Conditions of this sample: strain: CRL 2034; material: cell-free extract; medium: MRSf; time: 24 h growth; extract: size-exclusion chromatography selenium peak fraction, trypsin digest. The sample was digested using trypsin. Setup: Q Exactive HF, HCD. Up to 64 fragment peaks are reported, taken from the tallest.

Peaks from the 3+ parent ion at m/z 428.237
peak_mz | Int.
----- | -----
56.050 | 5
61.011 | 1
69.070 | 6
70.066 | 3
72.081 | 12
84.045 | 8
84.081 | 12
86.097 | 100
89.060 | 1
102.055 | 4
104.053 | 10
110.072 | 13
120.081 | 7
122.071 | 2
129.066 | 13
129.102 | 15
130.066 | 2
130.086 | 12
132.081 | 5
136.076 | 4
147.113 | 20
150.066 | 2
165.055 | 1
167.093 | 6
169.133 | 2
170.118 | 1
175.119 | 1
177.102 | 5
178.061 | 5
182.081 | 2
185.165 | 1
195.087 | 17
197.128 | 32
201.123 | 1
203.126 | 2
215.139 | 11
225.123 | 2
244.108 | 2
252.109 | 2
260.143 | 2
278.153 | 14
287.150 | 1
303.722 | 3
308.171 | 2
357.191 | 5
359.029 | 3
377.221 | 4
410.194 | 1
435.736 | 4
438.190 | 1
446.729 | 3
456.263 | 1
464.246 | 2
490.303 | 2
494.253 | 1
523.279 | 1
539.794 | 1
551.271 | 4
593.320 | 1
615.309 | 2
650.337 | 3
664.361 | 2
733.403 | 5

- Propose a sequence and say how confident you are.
  EIIGHGWLVMK
Confidence: 99%
Close rivals: n/a

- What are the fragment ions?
  imm V 72.081, imm E-H2O 84.045, imm K-NH3 84.081, imm L/I 86.097, a1 102.055, imm M 104.053, imm H 110.072, y1-H2O 129.102, y1-NH3 130.086, y1 147.113, GH-CO internal 167.093, GH internal 195.087, a2 215.139, b2-H2O 225.123, GW internal 244.108, GHG internal 252.109, y2-H2O 260.143, y2 278.153, IGH internal 308.171, GWL internal 357.191, y3 377.221, y7^2 435.736, GHGW internal 438.190, GWLV internal 456.263, y8^2 464.246, y4 490.303, HGWL internal 494.253, y6 733.403

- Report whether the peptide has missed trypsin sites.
  No, none.